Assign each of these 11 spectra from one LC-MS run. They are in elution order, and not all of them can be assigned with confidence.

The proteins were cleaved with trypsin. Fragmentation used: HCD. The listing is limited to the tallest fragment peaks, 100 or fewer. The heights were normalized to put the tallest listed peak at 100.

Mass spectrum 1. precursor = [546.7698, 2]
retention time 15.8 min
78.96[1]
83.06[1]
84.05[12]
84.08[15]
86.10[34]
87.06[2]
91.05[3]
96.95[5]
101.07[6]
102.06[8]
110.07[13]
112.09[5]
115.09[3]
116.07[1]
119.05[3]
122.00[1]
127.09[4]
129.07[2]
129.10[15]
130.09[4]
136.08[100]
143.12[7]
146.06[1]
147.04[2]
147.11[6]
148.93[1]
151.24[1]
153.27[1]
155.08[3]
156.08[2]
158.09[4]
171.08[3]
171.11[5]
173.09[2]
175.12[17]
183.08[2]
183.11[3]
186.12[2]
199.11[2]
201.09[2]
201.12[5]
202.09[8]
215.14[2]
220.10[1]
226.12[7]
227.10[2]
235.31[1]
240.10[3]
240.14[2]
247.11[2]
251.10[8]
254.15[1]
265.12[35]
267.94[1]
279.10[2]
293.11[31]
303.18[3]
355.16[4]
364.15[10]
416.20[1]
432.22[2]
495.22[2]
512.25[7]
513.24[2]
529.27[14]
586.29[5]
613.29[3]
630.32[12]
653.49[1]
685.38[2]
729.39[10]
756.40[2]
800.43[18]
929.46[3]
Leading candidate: YEAVTPQ[Deamidated]QR 0.85; YEAVTPQQ[Deamidated]R 0.15
Localization is not certain.
Modifications: deamidation on Q7 | Chemical formula: C47H73N13O17 | Share of listed intensity explained: 64% | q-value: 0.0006
Peak identities, assuming the first: y1+ at 175.12, y2+ at 303.18, y3+ at 432.22, y4+ at 529.27, y5+ at 630.32, y6+ at 729.39, y7+ at 800.43, b2+ at 293.11, b3+ at 364.15, y1-NH3+ at 158.09, y4-NH3+ at 512.25, y5-NH3+ at 613.29, a2+ at 265.12, int(AV-CO) at 143.12, int(AV) at 171.11, int(EA-CO) at 173.09, int(EA-H2O) at 183.08, int(VT-H2O) at 183.11, int(TP) at 199.11, int(EA) at 201.09, int(VT) at 201.12, int(PQ[Deamidated]) at 227.10, int(PQ[Deamidated]Q) at 355.16, immonium E-H2O at 84.05, immonium Q at 101.07, immonium E at 102.06, immonium R-NH3 at 112.09, immonium Y at 136.08

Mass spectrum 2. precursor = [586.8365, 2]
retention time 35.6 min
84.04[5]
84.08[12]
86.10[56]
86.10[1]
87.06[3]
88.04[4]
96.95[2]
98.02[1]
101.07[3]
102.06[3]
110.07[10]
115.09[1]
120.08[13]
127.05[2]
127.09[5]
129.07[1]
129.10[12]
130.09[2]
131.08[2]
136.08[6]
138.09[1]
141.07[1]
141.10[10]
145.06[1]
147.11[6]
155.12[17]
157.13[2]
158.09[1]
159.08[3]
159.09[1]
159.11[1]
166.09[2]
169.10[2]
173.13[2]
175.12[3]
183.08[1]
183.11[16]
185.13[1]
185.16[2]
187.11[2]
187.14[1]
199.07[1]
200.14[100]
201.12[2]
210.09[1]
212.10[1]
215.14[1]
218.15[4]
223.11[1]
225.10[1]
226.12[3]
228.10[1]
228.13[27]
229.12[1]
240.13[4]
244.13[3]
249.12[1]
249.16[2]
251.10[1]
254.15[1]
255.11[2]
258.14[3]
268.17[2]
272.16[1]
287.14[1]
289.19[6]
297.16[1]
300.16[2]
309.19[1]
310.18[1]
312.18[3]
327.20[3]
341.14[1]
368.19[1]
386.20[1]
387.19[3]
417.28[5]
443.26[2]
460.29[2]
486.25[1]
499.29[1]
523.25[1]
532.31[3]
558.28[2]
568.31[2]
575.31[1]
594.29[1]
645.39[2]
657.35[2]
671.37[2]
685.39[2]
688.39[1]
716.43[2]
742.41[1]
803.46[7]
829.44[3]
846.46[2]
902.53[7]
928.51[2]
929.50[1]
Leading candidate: NIVSALDK[Carbamyl]AAK 0.85
Modifications: carbamylation on K8 | Chemical formula: C50H89N15O17 | Share of listed intensity explained: 61% | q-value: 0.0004
Peak identities: y1+ at 147.11, y2+ at 218.15, y3+ at 289.19, y4+ at 460.29, y5+ at 575.31, y6+ at 688.39, y8+ at 846.46, b2+ at 228.13, b3+ at 327.20, y1-H2O+ at 129.10, y1-NH3+ at 130.09, y2-NH3+ at 201.12, y3-NH3+ at 272.16, y4-NH3+ at 443.26, y5-NH3+ at 558.28, y6-NH3+ at 671.37, y7-NH3+ at 742.41, y8-NH3+ at 829.44, y9-NH3+ at 928.51, b3-H2O+ at 309.19, b3-NH3+ at 310.18, a1+ at 87.06, a2+ at 200.14, int(SA-CO) at 131.08, int(SA-H2O) at 141.07, int(AL-CO) at 157.13, int(SA) at 159.08, int(VS-CO) at 159.11, int(VS-H2O) at 169.10, int(AL) at 185.13, int(VS) at 187.11, int(LD) at 229.12, int(VSA-H2O) at 240.13, int(VSA) at 258.14, int(DK[Carbamyl]) at 287.14, int(ALD) at 300.16, int(SALD) at 387.19, immonium K-NH3 at 84.08, immonium L/I at 86.10, immonium D at 88.04

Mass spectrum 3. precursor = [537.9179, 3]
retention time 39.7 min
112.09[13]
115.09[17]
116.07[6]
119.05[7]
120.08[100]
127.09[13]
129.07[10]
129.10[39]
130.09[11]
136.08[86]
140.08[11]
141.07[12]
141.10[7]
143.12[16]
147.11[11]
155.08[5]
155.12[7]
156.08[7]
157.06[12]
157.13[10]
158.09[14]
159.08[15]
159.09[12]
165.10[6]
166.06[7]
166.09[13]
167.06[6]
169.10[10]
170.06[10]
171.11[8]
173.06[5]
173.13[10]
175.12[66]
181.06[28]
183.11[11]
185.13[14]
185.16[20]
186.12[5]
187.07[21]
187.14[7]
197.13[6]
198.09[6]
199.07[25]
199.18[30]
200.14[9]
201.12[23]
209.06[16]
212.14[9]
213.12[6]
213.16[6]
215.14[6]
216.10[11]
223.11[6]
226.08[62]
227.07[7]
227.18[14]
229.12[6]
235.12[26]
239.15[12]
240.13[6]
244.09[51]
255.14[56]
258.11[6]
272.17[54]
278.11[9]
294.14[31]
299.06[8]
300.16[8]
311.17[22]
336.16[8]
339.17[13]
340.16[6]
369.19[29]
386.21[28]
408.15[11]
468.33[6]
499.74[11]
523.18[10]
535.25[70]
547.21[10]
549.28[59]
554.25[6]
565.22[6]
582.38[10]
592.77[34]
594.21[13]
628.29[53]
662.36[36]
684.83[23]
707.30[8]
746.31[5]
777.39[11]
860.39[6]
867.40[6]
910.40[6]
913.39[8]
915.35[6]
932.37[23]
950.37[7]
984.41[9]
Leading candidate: ENIADAAGADLYNPR with a sodium ion in place of a proton (+21.982 Da); the site is not settled 0.90
Peak identities: y1+ at 175.12, y2+ at 272.17, y3+ at 386.21, y4+ at 549.28, y5+ at 662.36, y6+ at 777.39, y11++ at 592.77, y12++ at 628.29, y13++ at 684.83, b2+ at 244.09, b5+ at 565.22, b7+ at 707.30, y1-NH3+ at 158.09, y2-NH3+ at 255.14, y3-NH3+ at 369.19, b2-H2O+ at 226.08, b2-NH3+ at 227.07, b3-H2O+ at 339.17, b5-H2O+ at 547.21, b8-H2O+ at 746.31, b10-H2O+ at 932.37, a2+ at 216.10, int(AG) at 129.07, int(IA-CO) at 157.13, int(AD-CO) at 159.08, int(IA) at 185.13, int(AD) at 187.07, int(DL-CO) at 201.12, int(DL) at 229.12, int(YN) at 278.11, int(ADL) at 300.16, immonium R-NH3 at 112.09, immonium Y at 136.08

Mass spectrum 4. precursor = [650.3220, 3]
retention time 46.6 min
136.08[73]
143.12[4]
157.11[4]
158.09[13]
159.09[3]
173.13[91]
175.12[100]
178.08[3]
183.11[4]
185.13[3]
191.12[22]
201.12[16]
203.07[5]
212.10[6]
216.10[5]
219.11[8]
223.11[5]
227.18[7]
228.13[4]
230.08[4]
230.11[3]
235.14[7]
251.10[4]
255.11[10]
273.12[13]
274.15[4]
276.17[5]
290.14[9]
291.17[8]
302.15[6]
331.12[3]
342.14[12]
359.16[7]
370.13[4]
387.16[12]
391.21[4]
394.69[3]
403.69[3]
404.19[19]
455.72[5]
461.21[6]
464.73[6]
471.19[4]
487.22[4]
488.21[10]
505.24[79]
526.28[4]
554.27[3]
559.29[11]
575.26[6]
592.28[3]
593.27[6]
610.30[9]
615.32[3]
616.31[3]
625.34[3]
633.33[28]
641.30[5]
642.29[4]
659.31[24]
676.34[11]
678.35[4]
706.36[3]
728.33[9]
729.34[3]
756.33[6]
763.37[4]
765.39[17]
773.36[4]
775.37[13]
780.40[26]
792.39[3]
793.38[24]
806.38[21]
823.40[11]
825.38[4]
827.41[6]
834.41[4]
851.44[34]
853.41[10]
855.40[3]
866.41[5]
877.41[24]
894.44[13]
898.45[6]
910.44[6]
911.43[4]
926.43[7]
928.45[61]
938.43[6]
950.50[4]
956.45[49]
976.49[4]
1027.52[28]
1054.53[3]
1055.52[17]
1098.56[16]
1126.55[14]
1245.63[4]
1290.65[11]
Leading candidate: SLSDRFSYVAFK[Carbamyl]TNDR 0.90
Modifications: carbamylation on K12 | Chemical formula: C85H129N25O28 | Share of listed intensity explained: 71% | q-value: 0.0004
Peak identities: y1+ at 175.12, y2+ at 290.14, y3+ at 404.19, y4+ at 505.24, y5+ at 676.34, y6+ at 823.40, y7+ at 894.44, b2+ at 201.12, b5+ at 559.29, b7+ at 793.38, b8+ at 956.45, b9+ at 1055.52, b10+ at 1126.55, y1-H2O+ at 157.11, y1-NH3+ at 158.09, y2-NH3+ at 273.12, y3-NH3+ at 387.16, y4-H2O+ at 487.22, y4-NH3+ at 488.21, y5-NH3+ at 659.31, y6-NH3+ at 806.38, y6-NH3++ at 403.69, y7-NH3+ at 877.41, y8-NH3+ at 976.49, y14-NH3++ at 866.41, b2-H2O+ at 183.11, b7-H2O+ at 775.37, b8-H2O+ at 938.43, a2+ at 173.13, a7+ at 765.39, a8+ at 928.45, a9+ at 1027.52, a10+ at 1098.56, int(AF-CO) at 191.12, int(SD) at 203.07, int(TN) at 216.10, int(AF) at 219.11, int(SY-CO) at 223.11, int(ND) at 230.08, int(SY) at 251.10, int(TND) at 331.12, int(SDR) at 359.16, int(RFS) at 391.21, int(RFSY) at 554.27, immonium Y at 136.08

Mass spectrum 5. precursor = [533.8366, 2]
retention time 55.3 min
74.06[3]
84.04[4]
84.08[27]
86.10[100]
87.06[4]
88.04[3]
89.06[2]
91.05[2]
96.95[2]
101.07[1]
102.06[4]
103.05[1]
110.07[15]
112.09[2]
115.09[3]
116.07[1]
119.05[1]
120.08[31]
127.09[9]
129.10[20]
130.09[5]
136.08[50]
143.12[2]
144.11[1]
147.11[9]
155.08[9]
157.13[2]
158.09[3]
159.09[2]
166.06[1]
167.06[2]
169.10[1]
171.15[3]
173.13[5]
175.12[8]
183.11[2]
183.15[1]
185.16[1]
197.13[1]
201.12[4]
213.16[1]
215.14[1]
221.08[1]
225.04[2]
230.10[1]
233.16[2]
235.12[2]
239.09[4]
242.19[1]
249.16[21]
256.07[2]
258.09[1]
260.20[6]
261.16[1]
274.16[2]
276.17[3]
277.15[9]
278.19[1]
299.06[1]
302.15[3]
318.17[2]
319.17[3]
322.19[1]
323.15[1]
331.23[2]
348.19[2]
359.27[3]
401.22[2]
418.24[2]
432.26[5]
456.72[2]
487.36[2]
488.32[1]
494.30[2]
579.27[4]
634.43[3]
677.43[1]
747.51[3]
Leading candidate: [Carbamyl]-IYIFKVLK 0.45
Peak identities: y1+ at 147.11, y2+ at 260.20, y3+ at 359.27, y4+ at 487.36, y5+ at 634.43, y6+ at 747.51, y1-NH3+ at 130.09, y2-H2O+ at 242.19, b2-H2O+ at 302.15, a1+ at 129.10, int(VL-CO) at 185.16, int(VL) at 213.16, int(IF-CO) at 233.16, int(YI-CO) at 249.16, int(IF) at 261.16, int(FK) at 276.17, int(YI) at 277.15, int(IFKV) at 488.32, immonium K-NH3 at 84.08, immonium L/I at 86.10, immonium F at 120.08, immonium Y at 136.08

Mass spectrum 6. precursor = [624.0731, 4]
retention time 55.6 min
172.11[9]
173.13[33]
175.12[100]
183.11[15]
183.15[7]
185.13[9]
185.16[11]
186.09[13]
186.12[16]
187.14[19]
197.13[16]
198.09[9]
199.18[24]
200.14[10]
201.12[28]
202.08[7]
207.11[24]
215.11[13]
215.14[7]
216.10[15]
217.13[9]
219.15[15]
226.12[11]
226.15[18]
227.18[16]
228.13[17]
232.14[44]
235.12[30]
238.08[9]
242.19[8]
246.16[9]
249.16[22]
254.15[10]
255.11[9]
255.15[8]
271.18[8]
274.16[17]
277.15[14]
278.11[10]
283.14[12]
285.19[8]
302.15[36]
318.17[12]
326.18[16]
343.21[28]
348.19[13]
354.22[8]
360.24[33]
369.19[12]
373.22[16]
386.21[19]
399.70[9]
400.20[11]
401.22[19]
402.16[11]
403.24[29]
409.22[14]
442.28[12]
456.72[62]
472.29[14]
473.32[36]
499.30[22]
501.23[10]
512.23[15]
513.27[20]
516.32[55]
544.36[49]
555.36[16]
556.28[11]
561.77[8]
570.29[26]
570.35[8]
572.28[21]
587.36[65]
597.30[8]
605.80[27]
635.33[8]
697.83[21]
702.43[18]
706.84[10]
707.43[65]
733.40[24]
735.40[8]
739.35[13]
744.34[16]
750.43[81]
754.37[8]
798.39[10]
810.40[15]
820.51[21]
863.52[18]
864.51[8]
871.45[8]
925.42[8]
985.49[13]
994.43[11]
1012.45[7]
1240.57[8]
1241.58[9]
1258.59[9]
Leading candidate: NAMFVPHYNLN[Deamidated]ANSVLYALKGR 0.30; NAMFVPHYN[Deamidated]LNANSVLYALKGR 0.25; NAMFVPHYNLNAN[Deamidated]SVLYALKGR 0.20; N[Deamidated]AMFVPHYNLNANSVLYALKGR 0.15
Peak identities, assuming the first: y1+ at 175.12, y2+ at 232.14, y3+ at 360.24, y4+ at 473.32, y5+ at 544.36, y6+ at 707.43, y6++ at 354.22, y7+ at 820.51, b2+ at 186.09, b13++ at 744.34, y2-NH3+ at 215.11, y3-NH3+ at 343.21, y3-NH3++ at 172.11, int(LYA) at 348.19, int(PHYN) at 512.23

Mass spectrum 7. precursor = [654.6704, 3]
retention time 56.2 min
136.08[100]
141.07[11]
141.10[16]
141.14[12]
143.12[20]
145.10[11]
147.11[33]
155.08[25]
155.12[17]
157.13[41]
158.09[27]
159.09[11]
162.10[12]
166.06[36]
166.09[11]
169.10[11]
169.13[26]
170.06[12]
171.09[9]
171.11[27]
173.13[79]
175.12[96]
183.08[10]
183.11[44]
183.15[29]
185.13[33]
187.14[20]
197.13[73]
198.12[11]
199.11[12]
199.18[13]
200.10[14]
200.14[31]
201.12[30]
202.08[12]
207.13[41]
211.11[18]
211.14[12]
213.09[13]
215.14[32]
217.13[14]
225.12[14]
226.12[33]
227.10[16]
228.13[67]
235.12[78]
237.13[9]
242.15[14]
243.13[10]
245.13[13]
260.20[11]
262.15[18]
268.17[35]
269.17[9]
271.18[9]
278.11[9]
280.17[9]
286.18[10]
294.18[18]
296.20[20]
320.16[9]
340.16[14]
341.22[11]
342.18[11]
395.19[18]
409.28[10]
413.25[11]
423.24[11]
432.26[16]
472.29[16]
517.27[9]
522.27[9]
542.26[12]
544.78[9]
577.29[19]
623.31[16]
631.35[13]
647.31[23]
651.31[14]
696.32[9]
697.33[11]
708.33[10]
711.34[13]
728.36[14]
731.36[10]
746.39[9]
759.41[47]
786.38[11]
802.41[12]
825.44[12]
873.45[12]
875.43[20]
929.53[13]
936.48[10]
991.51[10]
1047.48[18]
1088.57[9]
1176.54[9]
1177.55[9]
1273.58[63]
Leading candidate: LNLLPHPEGGFYAETFR picked at isotope +1 0.99
Modifications: none | Chemical formula: C92H133N23O25 | Share of listed intensity explained: 24% | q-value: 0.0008
Peak identities: y1+ at 175.12, y3+ at 423.24, y5+ at 623.31, y6+ at 786.38, y9+ at 1047.48, y10+ at 1176.54, y11+ at 1273.58, b2+ at 228.13, b3+ at 341.22, y1-NH3+ at 158.09, y12-NH3++ at 697.33, b2-NH3+ at 211.11, a2+ at 200.14, immonium Y at 136.08, y10+ isotope at 1177.55

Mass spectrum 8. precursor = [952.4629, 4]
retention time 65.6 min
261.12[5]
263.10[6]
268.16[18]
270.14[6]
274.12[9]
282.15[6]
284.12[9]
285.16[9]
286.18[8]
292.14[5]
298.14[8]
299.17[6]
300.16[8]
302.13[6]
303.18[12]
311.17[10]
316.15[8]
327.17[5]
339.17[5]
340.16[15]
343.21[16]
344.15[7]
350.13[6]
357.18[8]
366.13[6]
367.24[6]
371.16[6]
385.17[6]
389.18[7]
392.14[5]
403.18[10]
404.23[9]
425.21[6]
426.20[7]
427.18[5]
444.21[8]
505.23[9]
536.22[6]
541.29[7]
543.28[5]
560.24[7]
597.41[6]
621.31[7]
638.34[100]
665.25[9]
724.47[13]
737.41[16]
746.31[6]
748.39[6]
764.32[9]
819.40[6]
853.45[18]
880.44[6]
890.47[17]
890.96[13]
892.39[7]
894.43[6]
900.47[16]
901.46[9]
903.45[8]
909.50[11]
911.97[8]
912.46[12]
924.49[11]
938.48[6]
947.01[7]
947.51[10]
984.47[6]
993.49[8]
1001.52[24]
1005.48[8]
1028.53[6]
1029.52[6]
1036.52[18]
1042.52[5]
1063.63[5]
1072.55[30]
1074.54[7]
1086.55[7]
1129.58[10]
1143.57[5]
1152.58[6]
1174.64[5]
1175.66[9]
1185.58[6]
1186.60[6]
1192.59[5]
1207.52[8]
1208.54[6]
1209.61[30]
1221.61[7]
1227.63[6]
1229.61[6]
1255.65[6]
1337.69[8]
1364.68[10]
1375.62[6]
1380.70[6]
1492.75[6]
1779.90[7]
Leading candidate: no confident match

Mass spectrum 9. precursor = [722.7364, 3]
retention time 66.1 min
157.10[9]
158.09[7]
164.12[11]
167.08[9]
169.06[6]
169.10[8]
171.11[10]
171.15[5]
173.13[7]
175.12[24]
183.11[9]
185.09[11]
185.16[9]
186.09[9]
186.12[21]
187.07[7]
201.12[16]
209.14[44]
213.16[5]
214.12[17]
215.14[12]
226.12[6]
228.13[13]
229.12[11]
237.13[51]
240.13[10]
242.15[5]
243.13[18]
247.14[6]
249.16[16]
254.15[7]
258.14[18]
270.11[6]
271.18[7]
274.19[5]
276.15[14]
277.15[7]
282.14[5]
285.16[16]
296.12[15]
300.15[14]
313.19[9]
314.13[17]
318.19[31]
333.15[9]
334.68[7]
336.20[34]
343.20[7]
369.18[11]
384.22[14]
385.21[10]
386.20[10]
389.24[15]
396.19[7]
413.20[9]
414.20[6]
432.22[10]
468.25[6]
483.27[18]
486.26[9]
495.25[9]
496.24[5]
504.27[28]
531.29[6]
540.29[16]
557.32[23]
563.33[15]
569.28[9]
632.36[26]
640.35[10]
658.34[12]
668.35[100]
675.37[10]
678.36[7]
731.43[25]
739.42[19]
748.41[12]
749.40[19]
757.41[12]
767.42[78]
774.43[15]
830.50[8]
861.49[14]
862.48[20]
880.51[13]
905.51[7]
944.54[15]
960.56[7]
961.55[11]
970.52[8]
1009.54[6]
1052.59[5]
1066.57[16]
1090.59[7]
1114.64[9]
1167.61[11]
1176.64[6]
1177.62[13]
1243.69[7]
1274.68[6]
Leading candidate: unassigned

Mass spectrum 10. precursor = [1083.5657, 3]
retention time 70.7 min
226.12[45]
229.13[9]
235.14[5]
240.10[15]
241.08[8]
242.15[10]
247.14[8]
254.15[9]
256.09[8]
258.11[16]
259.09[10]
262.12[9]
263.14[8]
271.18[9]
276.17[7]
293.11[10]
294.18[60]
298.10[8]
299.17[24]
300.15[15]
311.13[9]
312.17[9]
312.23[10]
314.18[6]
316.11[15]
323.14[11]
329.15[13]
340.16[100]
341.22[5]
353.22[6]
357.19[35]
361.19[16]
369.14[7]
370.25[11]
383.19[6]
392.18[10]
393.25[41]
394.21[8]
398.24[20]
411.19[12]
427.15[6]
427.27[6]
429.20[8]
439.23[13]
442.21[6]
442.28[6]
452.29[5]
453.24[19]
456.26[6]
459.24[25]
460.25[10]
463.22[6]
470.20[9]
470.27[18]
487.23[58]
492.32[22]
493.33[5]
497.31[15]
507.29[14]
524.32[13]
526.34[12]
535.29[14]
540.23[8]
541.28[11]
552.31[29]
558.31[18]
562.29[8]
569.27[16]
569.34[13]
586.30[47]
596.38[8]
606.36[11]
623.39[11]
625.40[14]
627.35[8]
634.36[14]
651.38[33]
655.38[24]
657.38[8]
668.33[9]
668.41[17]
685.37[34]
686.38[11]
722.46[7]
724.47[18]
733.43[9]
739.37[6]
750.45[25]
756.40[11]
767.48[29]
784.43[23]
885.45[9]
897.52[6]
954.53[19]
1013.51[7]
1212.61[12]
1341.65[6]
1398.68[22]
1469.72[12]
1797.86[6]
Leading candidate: K[Carbamyl]GQLVVVPQNFVVAEQAGEEEGLEYVVFK 0.85
Modifications: carbamylation on K1 | Chemical formula: C148H230N36O46 | Share of listed intensity explained: 62%
Peak identities: y2+ at 294.18, y3+ at 393.25, y4+ at 492.32, y5+ at 655.38, y6+ at 784.43, y8+ at 954.53, y10+ at 1212.61, y11+ at 1341.65, y12+ at 1398.68, y13+ at 1469.72, y16+ at 1797.86, b2+ at 229.13, b3+ at 357.19, b4+ at 470.27, b5+ at 569.34, b6+ at 668.41, b7+ at 767.48, b11++ at 627.35, b3-NH3+ at 340.16, b4-NH3+ at 453.24, b5-NH3+ at 552.31, b5-H2O++ at 276.17, b6-NH3+ at 651.38, b7-NH3+ at 750.45, a4+ at 442.28, int(AGE-H2O) at 240.10, int(AGE) at 258.11, int(GEE-H2O) at 298.10, int(GQL) at 299.17, int(VAE) at 300.15, int(AEQ-H2O) at 311.13, int(LVV) at 312.23, int(GEE) at 316.11, int(AEQ) at 329.15, int(QLV) at 341.22, int(NFV) at 361.19, int(EYV) at 392.18, int(GQLV) at 398.24, int(EEGL) at 429.20, int(VPQN) at 439.23, int(GLEY) at 463.22, int(PQNF) at 487.23, int(PQNFV) at 586.30, int(PQNFVV) at 685.37

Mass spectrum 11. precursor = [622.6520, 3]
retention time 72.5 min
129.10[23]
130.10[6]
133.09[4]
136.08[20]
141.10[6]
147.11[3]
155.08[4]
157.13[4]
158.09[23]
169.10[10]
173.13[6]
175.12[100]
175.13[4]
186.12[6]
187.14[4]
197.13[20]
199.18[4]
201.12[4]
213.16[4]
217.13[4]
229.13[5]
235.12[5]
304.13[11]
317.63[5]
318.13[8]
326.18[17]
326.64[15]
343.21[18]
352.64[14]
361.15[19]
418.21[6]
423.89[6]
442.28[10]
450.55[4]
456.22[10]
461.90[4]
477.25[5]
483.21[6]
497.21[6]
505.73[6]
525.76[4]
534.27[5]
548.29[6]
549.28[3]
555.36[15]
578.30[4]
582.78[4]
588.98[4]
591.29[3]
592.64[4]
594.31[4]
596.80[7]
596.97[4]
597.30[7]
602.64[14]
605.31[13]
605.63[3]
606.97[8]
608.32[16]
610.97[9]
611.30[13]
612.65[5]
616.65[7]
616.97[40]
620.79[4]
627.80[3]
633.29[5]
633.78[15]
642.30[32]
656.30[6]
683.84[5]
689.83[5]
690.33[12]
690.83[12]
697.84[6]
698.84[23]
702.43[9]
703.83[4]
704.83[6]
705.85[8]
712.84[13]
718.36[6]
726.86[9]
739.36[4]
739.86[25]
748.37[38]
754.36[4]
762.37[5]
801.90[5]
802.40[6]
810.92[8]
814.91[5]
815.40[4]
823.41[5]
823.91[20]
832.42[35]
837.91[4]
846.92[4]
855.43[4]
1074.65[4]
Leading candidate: no reliable match